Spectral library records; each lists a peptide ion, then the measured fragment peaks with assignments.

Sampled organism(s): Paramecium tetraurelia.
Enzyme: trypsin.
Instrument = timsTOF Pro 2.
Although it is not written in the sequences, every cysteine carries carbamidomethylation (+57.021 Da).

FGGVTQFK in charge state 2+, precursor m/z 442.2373
97.4818[17],99.0916[13]
103.0542[11],110.0714[11]
120.0807[999] imm F,127.0775[12]
127.0864[243],129.1021[63] y1-H2O
130.0859[12] y1-NH3,132.0803[12]
136.0748[15],147.1124[31] y1
153.1019[45],161.9608[36]
175.1179[15],177.1017[99] a2
181.0968[35],205.0966[141] b2
214.1172[10] internal GGV,219.9657[10]
224.1392[15],230.1125[50] internal TQ
252.1334[118],262.1169[62] b3
276.1672[11],294.1802[78] y2
297.1568[11],299.9323[142]
326.9170[11],333.1919[45]
337.2231[54],343.9304[11]
344.9287[51],404.2287[22] y3-H2O
405.2121[16] y3-NH3,422.2376[25] y3
425.2101[15],523.2867[188] y4
564.8491[15],622.3536[26] y5
679.3769[310] y6,736.3972[729] y7
779.0412[19],807.4421[292]
Confidence in the match: high, 99%

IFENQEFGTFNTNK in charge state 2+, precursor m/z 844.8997
120.0803[605] imm F,129.1012[111] y1-H2O
150.3672[113],215.4513[107]
233.1645[880] a2,243.1075[227] internal NQ
261.1582[720] b2,354.1393[125] internal ENQ-H2O
362.2019[156] y3,372.1523[158] internal ENQ
390.2002[129] b3,476.2494[140] y4
623.3157[242] y5,724.3618[151] y6
781.3820[802] y7,928.4470[999] y8
1057.4895[749] y9,1300.5902[182]
1429.6393[240]
Confidence in the match: high, 98%

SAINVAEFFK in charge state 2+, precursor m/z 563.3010
84.0811[35] imm K-NH3,86.0967[106] imm L/I
102.0052[19],120.0807[96] imm F
122.4021[20],129.1021[40] y1-H2O
130.0499[29],131.0809[139] a2
136.0748[41],147.1129[90] y1
157.0966[36],159.0759[115] b2
168.9139[21],175.0708[142]
175.1451[23],213.1230[39]
222.6649[23],228.1335[41]
294.1812[40] y2,310.1757[45]
366.9084[582],366.9825[27]
383.1848[34],384.9136[999]
402.9250[450],441.2506[56] y3
464.8812[281],482.8888[212]
548.6248[29],641.3252[74] y5
716.3172[37],740.4027[43] y6
778.5959[55],868.4573[316]
869.4477[147],967.5108[57] y8
Confidence in the match: high, 99%